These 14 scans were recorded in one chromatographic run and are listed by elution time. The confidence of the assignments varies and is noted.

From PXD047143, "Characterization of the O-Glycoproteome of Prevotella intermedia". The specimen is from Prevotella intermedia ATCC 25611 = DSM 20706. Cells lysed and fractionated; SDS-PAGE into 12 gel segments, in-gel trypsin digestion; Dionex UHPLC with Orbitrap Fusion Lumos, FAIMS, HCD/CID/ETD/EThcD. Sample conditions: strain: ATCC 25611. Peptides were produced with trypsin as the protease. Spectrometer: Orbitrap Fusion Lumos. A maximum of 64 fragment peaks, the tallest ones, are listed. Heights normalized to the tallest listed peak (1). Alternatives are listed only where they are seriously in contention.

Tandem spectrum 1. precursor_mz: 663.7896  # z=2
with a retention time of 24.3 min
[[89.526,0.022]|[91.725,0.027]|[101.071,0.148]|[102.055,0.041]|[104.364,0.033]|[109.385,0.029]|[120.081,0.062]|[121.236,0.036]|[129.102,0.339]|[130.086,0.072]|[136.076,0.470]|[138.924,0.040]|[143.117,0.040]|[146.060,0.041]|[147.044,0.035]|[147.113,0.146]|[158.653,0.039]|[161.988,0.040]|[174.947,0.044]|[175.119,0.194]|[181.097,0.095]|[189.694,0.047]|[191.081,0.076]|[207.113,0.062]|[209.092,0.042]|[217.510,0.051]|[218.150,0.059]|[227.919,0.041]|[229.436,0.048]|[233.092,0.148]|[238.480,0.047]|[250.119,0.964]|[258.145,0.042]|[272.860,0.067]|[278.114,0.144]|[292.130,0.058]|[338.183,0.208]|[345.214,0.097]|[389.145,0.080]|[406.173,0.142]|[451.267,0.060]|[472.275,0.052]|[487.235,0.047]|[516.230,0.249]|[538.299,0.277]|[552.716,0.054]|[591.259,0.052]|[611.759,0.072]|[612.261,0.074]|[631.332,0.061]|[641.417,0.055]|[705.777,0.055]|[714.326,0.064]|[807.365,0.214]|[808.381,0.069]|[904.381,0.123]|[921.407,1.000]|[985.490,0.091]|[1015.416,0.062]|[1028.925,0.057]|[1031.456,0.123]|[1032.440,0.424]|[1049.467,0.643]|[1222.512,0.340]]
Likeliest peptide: NYQND(-h2o)GDSIYR
P(correct): 0.45
Not ruled out: NYQNDGD(-h2o)SIYR - 0.45
Measured neutral mass: 1325.565 Da
Ions assigned (top candidate):
175.119  y1
338.183  y2
451.267  y3
538.299  y4
807.365  y7
921.407  y8
1049.467  y9
278.114  b2
406.173  b3
904.381  y8-NH3
1031.456  y9-H2O
1032.440  y9-NH3
516.230  y9-H2O++
389.145  b3-NH3
250.119  a2
292.130  internal YQ
101.071  immonium Q
136.076  immonium Y

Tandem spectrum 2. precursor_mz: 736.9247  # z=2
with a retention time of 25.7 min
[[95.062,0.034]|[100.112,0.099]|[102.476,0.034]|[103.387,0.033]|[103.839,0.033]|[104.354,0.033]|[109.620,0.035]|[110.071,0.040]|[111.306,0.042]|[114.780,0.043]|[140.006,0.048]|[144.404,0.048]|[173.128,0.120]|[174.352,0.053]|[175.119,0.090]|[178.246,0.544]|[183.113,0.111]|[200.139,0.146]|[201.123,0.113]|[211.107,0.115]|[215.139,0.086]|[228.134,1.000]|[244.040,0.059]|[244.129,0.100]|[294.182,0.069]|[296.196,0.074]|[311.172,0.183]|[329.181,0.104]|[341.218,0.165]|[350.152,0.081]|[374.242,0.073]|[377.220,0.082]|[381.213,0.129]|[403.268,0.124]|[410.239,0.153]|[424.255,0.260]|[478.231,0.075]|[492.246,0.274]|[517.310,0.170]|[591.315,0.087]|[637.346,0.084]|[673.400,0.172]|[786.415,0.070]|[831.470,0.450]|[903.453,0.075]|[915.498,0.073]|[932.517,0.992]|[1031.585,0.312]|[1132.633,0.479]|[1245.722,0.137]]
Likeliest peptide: INITVTGTGVNK(cam)AK
P(correct): 0.75
Measured neutral mass: 1471.835 Da
Ions assigned:
403.268  y3
517.310  y4
673.400  y6
831.470  y8
932.517  y9
1031.585  y10
1132.633  y11
1245.722  y12
228.134  b2
341.218  b3
201.123  y2-NH3
915.498  y9-NH3
211.107  b2-NH3
424.255  b4-H2O
200.139  a2
215.139  internal IT
311.172  internal NIT-H2O
329.181  internal NIT

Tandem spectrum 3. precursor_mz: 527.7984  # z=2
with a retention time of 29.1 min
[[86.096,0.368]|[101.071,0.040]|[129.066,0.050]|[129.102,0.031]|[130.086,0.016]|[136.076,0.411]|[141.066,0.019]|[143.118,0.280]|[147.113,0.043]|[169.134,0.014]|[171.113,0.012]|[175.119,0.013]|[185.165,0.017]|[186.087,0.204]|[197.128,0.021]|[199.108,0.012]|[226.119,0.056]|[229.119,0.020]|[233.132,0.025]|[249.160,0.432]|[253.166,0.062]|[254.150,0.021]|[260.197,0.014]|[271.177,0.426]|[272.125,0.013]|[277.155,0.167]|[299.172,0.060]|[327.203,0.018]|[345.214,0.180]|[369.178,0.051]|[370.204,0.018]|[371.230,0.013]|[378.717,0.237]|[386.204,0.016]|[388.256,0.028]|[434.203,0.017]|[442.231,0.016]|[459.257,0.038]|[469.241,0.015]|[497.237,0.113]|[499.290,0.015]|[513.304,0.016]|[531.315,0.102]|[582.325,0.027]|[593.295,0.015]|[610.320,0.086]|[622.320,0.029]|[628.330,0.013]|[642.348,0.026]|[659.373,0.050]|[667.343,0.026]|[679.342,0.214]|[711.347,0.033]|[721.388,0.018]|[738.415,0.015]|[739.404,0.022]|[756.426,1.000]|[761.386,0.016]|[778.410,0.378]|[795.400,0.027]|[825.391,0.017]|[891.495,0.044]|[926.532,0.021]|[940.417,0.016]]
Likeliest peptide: GAGIPQE(me)QLK
P(correct): 0.90
Precursor mass error: +0.4 ppm; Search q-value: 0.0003; Measured neutral mass: 1053.582 Da
Ions assigned:
147.113  y1
260.197  y2
388.256  y3
531.315  y4
659.373  y5
756.426  y6
378.717  y6++
926.532  y8
499.290  y9++
129.066  b2
186.087  b3
299.172  b4
667.343  b7
795.400  b8
129.102  y1-H2O
130.086  y1-NH3
371.230  y3-NH3
513.304  y4-H2O
642.348  y5-NH3
738.415  y6-H2O
739.404  y6-NH3
370.204  y6-NH3++
101.071  a2
271.177  a4
143.118  internal GI-CO
171.113  internal GI
226.119  internal PQ
272.125  internal QE(me)
369.178  internal PQE(me)
497.237  internal PQE(me)Q
610.320  internal PQE(me)QL
86.096  immonium L/I

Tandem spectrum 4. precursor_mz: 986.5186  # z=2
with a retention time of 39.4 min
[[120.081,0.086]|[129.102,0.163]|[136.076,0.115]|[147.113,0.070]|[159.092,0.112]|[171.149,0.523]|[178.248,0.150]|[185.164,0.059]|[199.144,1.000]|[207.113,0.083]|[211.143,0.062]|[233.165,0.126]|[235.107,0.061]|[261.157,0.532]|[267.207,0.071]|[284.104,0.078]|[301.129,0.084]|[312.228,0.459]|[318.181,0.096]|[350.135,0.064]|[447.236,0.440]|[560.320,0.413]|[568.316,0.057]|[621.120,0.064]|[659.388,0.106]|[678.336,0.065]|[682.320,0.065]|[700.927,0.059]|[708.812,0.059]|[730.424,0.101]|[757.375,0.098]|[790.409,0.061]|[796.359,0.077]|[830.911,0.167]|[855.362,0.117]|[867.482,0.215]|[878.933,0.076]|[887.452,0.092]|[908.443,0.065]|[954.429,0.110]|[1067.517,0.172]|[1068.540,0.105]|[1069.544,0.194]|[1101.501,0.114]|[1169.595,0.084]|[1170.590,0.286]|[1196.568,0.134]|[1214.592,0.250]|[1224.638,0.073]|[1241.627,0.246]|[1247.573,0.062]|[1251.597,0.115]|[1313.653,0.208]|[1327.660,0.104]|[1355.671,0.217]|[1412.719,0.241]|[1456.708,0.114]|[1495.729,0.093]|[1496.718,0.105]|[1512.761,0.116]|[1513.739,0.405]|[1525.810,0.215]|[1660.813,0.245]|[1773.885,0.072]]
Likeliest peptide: VVLFGTNATS(fo)SHAVIWNK
P(correct): 0.45
Not ruled out: VVLFGTNATSS(fo)HAVIWNK - 0.45
Measured neutral mass: 1971.023 Da
Ions assigned (top candidate):
147.113  y1
261.157  y2
447.236  y3
560.320  y4
659.388  y5
730.424  y6
867.482  y7
1069.544  y9
1170.590  y10
1241.627  y11
1355.671  y12
678.336  y12++
1456.708  y13
1513.739  y14
757.375  y14++
1660.813  y15
830.911  y15++
1773.885  y16
887.452  y16++
199.144  b2
312.228  b3
1313.653  b13
1412.719  b14
1525.810  b15
129.102  y1-H2O
1495.729  y14-H2O
1496.718  y14-NH3
878.933  y16-NH3++
171.149  a2
301.129  internal WN
318.181  internal LFG
120.081  immonium F
159.092  immonium W

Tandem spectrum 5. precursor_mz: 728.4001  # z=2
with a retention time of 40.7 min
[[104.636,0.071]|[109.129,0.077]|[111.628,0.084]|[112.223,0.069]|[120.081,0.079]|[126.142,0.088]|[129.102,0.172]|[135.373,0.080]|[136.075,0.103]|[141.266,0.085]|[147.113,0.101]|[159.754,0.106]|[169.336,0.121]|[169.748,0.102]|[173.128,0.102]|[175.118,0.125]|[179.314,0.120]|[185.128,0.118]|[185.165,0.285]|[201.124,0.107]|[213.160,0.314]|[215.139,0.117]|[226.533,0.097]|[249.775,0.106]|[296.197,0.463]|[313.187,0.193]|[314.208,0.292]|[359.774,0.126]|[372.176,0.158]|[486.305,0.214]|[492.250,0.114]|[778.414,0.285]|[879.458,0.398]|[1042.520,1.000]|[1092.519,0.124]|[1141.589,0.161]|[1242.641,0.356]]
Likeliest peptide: VLTVYTYEPTLR selected as M+1
P(correct): 0.99
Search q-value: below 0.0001; Measured neutral mass: 1454.786 Da (M+1 peak)
Ions assigned:
175.118  y1
486.305  y4
778.414  y6
879.458  y7
1042.520  y8
1141.589  y9
1242.641  y10
213.160  b2
314.208  b3
296.197  b3-H2O
185.165  a2
173.128  internal TV-CO
201.124  internal TV
215.139  internal LT
136.075  immonium Y

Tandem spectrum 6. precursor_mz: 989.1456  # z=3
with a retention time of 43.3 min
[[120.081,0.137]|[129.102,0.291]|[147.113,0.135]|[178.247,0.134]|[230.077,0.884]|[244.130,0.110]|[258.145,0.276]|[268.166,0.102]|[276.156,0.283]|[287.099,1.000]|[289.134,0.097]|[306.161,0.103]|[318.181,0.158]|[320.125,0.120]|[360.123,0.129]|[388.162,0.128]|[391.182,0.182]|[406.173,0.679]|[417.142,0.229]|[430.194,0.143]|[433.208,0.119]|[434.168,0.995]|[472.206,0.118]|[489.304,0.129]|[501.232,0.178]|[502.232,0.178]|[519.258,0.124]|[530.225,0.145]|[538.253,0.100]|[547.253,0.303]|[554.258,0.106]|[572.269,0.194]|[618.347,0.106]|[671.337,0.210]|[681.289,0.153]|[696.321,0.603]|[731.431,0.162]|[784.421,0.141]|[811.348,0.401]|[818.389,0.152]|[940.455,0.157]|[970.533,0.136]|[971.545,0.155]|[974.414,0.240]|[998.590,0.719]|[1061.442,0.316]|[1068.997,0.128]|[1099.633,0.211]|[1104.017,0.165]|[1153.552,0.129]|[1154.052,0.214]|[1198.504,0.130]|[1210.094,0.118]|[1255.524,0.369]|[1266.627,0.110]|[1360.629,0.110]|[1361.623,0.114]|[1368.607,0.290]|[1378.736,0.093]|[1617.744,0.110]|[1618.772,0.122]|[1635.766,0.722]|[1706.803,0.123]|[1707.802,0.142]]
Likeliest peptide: NDGFIIVAADDKAPAVLGHSYN(deam)GTFDEK
P(correct): 0.99
Precursor mass error: +0.3 ppm; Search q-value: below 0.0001; Measured neutral mass: 2964.415 Da
Ions assigned:
147.113  y1
276.156  y2
391.182  y3
538.253  y4
696.321  y6
811.348  y7
406.173  y7++
974.414  y8
1061.442  y9
1198.504  y10
1255.524  y11
1368.607  y12
1635.766  y15
818.389  y15++
1706.803  y16
1104.017  y21++
1153.552  y22++
1210.094  y23++
1266.627  y24++
230.077  b2
287.099  b3
434.168  b4
547.253  b5
129.102  y1-H2O
258.145  y2-H2O
1617.744  y15-H2O
417.142  b4-NH3
530.225  b5-NH3
519.258  a5
244.130  internal DK
268.166  internal PAV
318.181  internal GFI
320.125  internal DGF
388.162  internal HSY
430.194  internal ADDK
433.208  internal DGFI
120.081  immonium F
1154.052  y22++ isotope
1707.802  y16 isotope

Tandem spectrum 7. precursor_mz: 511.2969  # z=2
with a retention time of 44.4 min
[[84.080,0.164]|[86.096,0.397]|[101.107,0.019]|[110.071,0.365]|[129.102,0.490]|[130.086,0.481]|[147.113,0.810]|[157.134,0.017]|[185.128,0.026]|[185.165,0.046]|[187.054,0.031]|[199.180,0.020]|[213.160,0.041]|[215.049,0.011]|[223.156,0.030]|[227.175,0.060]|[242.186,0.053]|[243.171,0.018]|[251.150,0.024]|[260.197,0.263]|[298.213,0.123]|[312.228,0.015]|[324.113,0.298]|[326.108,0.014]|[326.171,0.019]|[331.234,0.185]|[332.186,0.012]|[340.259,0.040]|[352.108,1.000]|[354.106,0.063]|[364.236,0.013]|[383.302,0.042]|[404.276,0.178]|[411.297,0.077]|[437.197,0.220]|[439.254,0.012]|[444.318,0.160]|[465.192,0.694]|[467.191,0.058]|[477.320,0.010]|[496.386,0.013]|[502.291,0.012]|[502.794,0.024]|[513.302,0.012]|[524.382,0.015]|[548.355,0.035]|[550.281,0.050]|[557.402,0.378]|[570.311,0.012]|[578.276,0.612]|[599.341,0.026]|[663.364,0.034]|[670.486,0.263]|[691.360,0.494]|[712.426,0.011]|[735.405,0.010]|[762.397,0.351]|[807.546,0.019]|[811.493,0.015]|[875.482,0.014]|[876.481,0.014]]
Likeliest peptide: C(pyrocam)AHILLALK
P(correct): 0.75
Measured neutral mass: 1020.579 Da
Ions assigned:
147.113  y1
260.197  y2
331.234  y3
444.318  y4
557.402  y5
670.486  y6
807.546  y7
404.276  y7++
215.049  b2
352.108  b3
465.192  b4
578.276  b5
691.360  b6
762.397  b7
875.482  b8
129.102  y1-H2O
130.086  y1-NH3
242.186  y2-H2O
243.171  y2-NH3
187.054  a2
324.113  a3
437.197  a4
550.281  a5
663.364  a6
502.291  precursor-H2O++
157.134  internal LA-CO
185.128  internal LA
199.180  internal IL-CO
223.156  internal HI-CO
227.175  internal IL
251.150  internal HI
298.213  internal LLA
340.259  internal ILL
364.236  internal HIL
411.297  internal ILLA
477.320  internal HILL
84.080  immonium K-NH3
86.096  immonium L/I
101.107  immonium K
110.071  immonium H
876.481  b8 isotope

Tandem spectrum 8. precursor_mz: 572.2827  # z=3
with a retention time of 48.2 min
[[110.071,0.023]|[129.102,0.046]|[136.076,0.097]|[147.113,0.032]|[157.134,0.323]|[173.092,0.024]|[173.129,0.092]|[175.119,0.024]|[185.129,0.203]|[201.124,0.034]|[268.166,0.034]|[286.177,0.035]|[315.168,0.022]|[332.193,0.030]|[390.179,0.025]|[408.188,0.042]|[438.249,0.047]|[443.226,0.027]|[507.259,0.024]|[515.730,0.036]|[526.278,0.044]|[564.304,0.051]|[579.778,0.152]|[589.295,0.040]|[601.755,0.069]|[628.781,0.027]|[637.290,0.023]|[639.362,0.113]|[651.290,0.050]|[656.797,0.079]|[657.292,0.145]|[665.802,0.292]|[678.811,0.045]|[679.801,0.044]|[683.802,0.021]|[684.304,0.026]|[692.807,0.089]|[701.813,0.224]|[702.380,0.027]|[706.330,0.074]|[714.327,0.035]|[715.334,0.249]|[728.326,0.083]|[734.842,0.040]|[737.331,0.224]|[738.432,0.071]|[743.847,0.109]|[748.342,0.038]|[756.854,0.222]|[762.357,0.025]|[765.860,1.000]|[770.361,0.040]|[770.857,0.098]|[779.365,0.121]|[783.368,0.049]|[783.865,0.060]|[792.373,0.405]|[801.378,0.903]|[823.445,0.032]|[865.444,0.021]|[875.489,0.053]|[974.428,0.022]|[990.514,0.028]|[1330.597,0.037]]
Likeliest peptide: IATVGDAIAYIQENAK with a calcium ion in place of two protons (+37.947 Da); the site is not settled
P(correct): 0.90
Measured neutral mass: 1713.826 Da
Ions assigned:
147.113  y1
332.193  y3
589.295  y5
702.380  y6
865.444  y7
637.290  y11++
1330.597  y12
665.802  y12++
715.334  y13++
765.860  y14++
801.378  y15++
185.129  b2
286.177  b3
779.365  b8
129.102  y1-H2O
201.124  y2-NH3
315.168  y3-NH3
443.226  y4-H2O
628.781  y11-NH3++
656.797  y12-H2O++
657.292  y12-NH3++
706.330  y13-H2O++
756.854  y14-H2O++
792.373  y15-H2O++
268.166  b3-H2O
157.134  a2
173.092  internal AT
136.076  immonium Y

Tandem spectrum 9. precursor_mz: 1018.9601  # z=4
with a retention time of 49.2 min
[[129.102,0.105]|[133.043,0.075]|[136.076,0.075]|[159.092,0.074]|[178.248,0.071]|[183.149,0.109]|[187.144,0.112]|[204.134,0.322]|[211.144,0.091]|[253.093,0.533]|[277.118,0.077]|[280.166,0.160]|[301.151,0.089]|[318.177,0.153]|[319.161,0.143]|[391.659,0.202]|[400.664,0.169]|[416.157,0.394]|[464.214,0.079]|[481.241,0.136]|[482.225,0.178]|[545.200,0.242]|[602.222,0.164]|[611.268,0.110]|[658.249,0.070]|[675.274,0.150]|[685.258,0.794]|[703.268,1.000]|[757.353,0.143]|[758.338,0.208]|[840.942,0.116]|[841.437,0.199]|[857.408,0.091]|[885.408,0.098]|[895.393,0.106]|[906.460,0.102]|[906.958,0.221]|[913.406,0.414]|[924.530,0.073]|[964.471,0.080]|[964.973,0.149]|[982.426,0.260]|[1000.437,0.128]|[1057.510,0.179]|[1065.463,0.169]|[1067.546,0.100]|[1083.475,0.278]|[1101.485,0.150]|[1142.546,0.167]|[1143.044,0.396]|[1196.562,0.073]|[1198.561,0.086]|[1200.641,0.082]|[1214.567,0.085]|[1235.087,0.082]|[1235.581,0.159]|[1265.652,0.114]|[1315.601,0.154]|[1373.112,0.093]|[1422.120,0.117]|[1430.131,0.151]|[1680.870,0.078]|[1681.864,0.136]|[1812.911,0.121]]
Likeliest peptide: DHYEGTPLSTLNDC(cam)GQGNWDMPYRPTPLVFEYN(deam)GK
P(correct): 0.90
Precursor mass error: +1.7 ppm; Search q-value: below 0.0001; Measured neutral mass: 4071.811 Da
Ions assigned:
204.134  y2
319.161  y3
482.225  y4
611.268  y5
758.338  y6
857.408  y7
1067.546  y9
1265.652  y11
1681.864  y14
841.437  y14++
1812.911  y15
906.958  y15++
964.471  y16++
1057.510  y17++
1143.044  y19++
1235.581  y21++
1315.601  y22++
1373.112  y23++
1430.131  y24++
253.093  b2
416.157  b3
545.200  b4
602.222  b5
703.268  b6
400.664  b7++
913.406  b8
1000.437  b9
1101.485  b10
1214.567  b11
129.102  y1-H2O
301.151  y3-H2O
464.214  y4-H2O
1198.561  y20-NH3++
685.258  b6-H2O
391.659  b7-H2O++
895.393  b8-H2O
982.426  b9-H2O
1083.475  b10-H2O
1196.562  b11-H2O
675.274  a6
885.408  a8
183.149  internal PL-CO
211.144  internal PL
277.118  internal FE
133.043  immonium C(cam)
136.076  immonium Y
159.092  immonium W
964.973  y16++ isotope

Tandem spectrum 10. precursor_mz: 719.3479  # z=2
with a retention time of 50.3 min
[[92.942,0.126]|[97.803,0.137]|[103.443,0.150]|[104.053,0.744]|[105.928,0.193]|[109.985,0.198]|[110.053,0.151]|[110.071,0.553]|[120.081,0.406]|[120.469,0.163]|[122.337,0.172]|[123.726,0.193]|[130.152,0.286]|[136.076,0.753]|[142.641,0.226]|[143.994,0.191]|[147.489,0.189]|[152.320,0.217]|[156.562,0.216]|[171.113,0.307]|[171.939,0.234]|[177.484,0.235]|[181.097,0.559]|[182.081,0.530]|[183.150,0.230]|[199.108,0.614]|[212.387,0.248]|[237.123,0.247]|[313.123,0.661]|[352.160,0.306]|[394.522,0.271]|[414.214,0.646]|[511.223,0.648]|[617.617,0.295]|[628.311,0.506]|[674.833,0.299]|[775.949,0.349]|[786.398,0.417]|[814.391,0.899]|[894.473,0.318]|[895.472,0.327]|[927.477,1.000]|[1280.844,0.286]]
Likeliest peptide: LYHVDWIPTMY
P(correct): 0.99
Precursor mass error: +1.0 ppm; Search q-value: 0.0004; Measured neutral mass: 1436.681 Da; Peptide ends: one end was not made by the enzyme
Ions assigned:
182.081  y1
313.123  y2
511.223  y4
414.214  b3
628.311  b5
814.391  b6
927.477  b7
786.398  a6
171.113  internal PT-CO
181.097  internal PT-H2O
199.108  internal PT
352.160  internal HVD
104.053  immonium M
110.071  immonium H
136.076  immonium Y

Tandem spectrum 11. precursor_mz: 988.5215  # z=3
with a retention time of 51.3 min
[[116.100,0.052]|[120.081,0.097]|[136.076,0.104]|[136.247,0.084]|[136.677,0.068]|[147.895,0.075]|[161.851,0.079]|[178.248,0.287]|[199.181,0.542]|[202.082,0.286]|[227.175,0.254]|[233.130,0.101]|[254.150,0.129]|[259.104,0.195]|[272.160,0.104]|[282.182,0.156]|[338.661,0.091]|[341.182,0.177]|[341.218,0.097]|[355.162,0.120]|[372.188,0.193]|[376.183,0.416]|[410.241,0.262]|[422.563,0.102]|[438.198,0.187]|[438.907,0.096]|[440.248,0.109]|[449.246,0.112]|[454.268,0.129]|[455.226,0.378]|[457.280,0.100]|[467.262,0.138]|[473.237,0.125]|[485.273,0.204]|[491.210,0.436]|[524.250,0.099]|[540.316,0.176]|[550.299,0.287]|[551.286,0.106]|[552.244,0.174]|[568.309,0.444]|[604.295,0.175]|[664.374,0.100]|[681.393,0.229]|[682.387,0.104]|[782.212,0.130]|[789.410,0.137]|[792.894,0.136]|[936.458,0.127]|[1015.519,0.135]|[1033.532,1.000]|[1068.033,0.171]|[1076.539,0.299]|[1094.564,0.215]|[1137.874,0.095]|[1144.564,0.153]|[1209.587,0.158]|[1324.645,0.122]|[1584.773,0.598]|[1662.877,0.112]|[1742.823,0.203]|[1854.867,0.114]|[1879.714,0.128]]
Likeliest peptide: IINSGLTIPALQGTPYYQPFK(cm)LNGGDK
P(correct): 0.40
Measured neutral mass: 2962.543 Da
Ions assigned:
376.183  y4
789.410  y7
1033.532  y9
1324.645  y11
1584.773  y13
792.894  y13++
1742.823  y15
1076.539  y19++
227.175  b2
341.218  b3
485.273  b5
1015.519  y9-H2O
1144.564  y10-NH3
1068.033  y19-NH3++
410.241  b4-H2O
467.262  b5-H2O
681.393  b7-H2O
199.181  a2
457.280  a5
202.082  internal NS
254.150  internal GLT-H2O
259.104  internal NSG
272.160  internal GLT
282.182  internal IPA
372.188  internal INSG
552.244  internal PYYQ
568.309  internal PALQGT
120.081  immonium F
136.076  immonium Y

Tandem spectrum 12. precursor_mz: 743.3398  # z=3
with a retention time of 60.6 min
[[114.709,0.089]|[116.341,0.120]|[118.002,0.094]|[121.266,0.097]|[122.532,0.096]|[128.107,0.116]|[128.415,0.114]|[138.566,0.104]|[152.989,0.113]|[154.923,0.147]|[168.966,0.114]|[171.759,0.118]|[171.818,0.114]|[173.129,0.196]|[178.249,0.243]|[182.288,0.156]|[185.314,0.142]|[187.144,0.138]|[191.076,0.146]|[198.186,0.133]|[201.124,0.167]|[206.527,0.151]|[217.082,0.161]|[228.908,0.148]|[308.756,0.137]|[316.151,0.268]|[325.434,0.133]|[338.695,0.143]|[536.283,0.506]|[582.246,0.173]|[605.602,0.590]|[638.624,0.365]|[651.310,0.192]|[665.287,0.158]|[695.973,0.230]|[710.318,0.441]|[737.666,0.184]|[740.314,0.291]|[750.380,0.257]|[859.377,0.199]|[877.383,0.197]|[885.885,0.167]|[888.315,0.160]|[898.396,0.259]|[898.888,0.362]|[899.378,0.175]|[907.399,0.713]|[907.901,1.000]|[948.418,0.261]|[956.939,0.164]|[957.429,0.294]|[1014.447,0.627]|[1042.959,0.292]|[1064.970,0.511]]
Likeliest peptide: VTDVPWAFVFYDVDTYPR with a calcium ion in place of two protons (+37.947 Da) (unlocalised)
P(correct): 0.40
Measured neutral mass: 2226.998 Da
Ions assigned:
536.283  y4
651.310  y5
750.380  y6
907.399  y14++
956.939  y15++
1014.447  y16++
1064.970  y17++
710.318  y17+++
201.124  b2
316.151  b3
898.396  y14-H2O++
898.888  y14-NH3++
948.418  y15-NH3++
173.129  a2
737.666  precursor-NH3+++
907.901  y14++ isotope

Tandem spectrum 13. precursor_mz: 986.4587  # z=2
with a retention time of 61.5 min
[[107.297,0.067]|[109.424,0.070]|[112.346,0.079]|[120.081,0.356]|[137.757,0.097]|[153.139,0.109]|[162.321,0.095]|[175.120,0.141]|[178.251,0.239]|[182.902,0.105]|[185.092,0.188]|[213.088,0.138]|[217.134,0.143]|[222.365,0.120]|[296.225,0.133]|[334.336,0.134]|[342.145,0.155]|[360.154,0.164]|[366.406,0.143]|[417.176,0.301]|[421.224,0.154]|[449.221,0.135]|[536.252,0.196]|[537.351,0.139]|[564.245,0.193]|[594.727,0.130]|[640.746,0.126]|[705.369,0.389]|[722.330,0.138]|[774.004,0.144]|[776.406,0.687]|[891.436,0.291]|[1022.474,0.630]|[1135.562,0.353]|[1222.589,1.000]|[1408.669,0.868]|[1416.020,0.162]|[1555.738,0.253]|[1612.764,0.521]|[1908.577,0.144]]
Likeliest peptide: N(deam)PFGFWSIMDAGPYVNR
P(correct): 0.98
Precursor mass error: +2.2 ppm; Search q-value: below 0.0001; Measured neutral mass: 1970.903 Da
Ions assigned:
175.120  y1
705.369  y6
776.406  y7
891.436  y8
1022.474  y9
1135.562  y10
1222.589  y11
1408.669  y12
1555.738  y13
1612.764  y14
213.088  b2
360.154  b3
417.176  b4
564.245  b5
342.145  b3-H2O
185.092  a2
536.252  a5
449.221  internal PFGF
722.330  internal PFGFWS
120.081  immonium F

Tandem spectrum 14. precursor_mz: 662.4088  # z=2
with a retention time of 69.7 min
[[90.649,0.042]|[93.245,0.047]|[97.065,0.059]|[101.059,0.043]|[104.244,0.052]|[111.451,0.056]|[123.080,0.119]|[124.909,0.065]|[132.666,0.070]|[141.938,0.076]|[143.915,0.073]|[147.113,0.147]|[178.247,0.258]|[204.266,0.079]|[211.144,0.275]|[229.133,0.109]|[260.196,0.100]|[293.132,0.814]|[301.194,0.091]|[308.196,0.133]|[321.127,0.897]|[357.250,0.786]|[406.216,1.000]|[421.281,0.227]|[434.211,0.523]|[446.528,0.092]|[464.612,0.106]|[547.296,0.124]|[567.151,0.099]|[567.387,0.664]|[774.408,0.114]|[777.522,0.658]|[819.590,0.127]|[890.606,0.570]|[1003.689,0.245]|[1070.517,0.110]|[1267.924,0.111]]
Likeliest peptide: (ac)-MFIIPIPIPLK
P(correct): 0.85
Precursor mass error: -0.4 ppm; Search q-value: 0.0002; Measured neutral mass: 1322.803 Da
Ions assigned:
147.113  y1
260.196  y2
357.250  y3
567.387  y5
777.522  y7
890.606  y8
1003.689  y9
321.127  b2
434.211  b3
547.296  b4
293.132  a2
406.216  a3
211.144  internal IP
308.196  internal PIP
421.281  internal IPIP